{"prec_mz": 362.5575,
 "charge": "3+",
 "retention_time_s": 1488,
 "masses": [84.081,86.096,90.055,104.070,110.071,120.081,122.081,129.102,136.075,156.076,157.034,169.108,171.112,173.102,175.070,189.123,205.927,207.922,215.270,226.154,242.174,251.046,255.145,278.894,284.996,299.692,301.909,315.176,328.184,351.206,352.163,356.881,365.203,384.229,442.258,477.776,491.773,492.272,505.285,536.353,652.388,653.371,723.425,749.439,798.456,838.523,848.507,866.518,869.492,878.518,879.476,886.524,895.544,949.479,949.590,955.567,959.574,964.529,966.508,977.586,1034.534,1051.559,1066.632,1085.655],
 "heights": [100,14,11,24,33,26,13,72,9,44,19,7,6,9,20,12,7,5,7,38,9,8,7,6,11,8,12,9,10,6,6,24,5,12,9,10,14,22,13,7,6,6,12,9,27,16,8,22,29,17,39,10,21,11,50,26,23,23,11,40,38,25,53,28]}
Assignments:
84.081,Imm-K-NH3
156.076,y1+
110.071,Imm-H
869.492,y8-NH3+
1085.655,precursor+
356.881,precursor-NH3+++
86.096,Imm-L/I
505.285,y4+
886.524,y8+
255.145,y2+
351.206,y6++
Top hit: KAKGPVHIVH, 90%
Molecular formula: C50H84N16O11 | Theoretical neutral mass: 1084.6505 Da | Precursor error: +0.1 ppm | Intensity explained: 25% | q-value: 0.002

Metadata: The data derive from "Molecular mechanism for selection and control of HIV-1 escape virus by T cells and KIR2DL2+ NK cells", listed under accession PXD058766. Species in the dataset: Homo sapiens and Human immunodeficiency virus 1. Conditions of this sample: strain: CD4.221-C*12:02; material: B lymphoblastoid cells; treatment: HIV-1 NL4-3 infection; genotype: virus wild type; time: 3 days post infection; extract: HLA class I peptides (W6/32 immunoprecipitation); fraction: even fraction pool. Protease: none. The measurements were made on Q Exactive HF.